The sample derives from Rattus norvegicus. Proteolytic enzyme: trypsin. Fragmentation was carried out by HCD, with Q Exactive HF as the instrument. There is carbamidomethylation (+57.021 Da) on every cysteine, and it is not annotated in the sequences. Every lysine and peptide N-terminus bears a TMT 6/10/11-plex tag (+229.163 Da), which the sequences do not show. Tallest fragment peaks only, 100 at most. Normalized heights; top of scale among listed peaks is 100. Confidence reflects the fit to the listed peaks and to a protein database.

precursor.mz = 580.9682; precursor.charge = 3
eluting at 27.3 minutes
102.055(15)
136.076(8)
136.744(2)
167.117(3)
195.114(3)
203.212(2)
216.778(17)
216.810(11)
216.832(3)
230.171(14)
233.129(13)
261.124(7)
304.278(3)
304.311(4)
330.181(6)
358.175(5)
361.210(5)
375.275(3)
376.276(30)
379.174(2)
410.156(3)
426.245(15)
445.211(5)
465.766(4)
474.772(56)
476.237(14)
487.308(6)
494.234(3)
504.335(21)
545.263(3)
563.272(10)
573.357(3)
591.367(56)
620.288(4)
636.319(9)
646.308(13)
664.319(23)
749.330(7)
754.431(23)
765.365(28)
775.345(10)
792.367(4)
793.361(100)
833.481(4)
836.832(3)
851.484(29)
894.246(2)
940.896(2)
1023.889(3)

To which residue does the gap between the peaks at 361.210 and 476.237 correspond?
They sit 115.027 apart, and that matches aspartate (D) (residue mass 115.027).

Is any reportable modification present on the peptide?
No reportable modification.

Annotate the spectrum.
b5: 793.361
y3: 591.367
y6^2: 474.772
y1: 376.276
y5: 851.484
a5: 765.365
b4: 664.319
y4: 754.431
y2: 504.335
y5^2: 426.245
E immonium: 102.055
b2: 476.237
cleaved tag: 230.171
b4-18: 646.308
PY-28 internal: 233.129
b3: 563.272
b5-18: 775.345
a4: 636.319
Y immonium: 136.076
PY internal: 261.124
y2-17: 487.308
PPY internal: 358.175
b1: 361.210
PPYS internal: 445.211
y6-18^2: 465.766
PP internal: 195.114
y3-18: 573.357
b3-18: 545.263
PP-28 internal: 167.117

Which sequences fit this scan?
1. MDSTEPPYSQK - very strong

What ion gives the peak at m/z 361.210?
The ion at m/z 361.210 is b1, corresponding to the first residue (M), charge 1+.

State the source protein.
Elongation factor 1-alpha 1 (Eef1a1, P62630), residues 155 to 165; number of other genes with the same peptide: 3.

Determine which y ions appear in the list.
y1, y2, y3, y4, y5 and y6.

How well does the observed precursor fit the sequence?
m/z calculated: 580.9675. Resulting error: +1.3 ppm.